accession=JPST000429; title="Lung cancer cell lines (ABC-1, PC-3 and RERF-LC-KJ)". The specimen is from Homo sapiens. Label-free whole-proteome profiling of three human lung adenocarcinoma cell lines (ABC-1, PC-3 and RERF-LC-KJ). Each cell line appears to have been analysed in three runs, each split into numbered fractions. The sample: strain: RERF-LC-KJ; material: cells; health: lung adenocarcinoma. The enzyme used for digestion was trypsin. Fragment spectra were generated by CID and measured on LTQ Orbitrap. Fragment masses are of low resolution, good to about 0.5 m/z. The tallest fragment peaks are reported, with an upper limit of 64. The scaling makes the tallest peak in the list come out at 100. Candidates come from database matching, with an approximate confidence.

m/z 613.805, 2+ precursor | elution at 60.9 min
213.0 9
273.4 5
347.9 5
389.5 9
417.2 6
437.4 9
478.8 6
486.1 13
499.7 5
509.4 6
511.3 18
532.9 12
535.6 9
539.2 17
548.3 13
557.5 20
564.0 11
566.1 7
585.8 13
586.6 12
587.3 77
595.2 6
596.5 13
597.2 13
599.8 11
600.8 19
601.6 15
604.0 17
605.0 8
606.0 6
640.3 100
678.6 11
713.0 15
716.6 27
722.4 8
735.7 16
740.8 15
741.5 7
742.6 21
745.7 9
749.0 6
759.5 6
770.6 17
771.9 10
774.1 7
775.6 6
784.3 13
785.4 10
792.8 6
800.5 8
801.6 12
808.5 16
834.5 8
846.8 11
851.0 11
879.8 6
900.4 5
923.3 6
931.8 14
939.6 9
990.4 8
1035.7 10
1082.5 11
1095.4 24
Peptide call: LYAYEPADTAL - almost certain, 99%
Modifications: none
Calculated monoisotopic mass: 1225.5867 Da
Bonds covered: 5 of 10
Source protein: Anterior gradient protein 2 homolog (AGR2, O95994)
Taxon: Homo sapiens
Neutral mass: 1225.595 Da
Residues the ladder does not order: L1-Y4, P6-A7, T9-A10
Ion assignments: 640.3 b5, 587.3 y6, 716.6 y7, 1095.4 b10, 511.3 b4, 808.5 b7, 923.3 b8